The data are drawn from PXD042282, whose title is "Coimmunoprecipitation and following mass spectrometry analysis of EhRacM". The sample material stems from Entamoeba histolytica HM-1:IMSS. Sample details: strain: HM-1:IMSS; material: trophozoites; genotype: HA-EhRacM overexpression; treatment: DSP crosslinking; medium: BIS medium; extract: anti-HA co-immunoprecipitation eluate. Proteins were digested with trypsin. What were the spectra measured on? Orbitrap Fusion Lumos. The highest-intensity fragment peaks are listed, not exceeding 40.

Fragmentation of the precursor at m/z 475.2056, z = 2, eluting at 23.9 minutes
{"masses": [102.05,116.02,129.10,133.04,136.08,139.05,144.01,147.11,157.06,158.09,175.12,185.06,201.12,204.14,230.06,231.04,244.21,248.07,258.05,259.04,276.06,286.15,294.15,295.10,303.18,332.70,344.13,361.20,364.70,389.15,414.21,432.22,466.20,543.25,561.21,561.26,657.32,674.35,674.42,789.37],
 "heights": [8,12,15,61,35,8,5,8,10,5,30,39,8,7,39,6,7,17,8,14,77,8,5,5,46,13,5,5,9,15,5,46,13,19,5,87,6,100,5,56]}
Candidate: C[Carbamidomethyl]DLEEQR
Estimated probability: 0.99
Also possible: none found
Formula: C36H60N12O16S
Precursor error: -0.5 ppm
Intensity explained: 70%
Cleavages seen: 6 of 6
Residues whose order the peaks leave open: none
Fragment annotation: 175.12: y1+; 303.18: y2+; 432.22: y3+; 561.26: y4+; 674.35: y5+; 789.37: y6+; 276.06: b2+; 389.15: b3+; 158.09: y1-NH3+; 286.15: y2-NH3+; 414.21: y3-H2O+; 543.25: y4-H2O+; 657.32: y5-NH3+; 258.05: b2-H2O+; 133.04: a1+; 248.07: a2+; 466.20: precursor-H2O++; 102.05: E immonium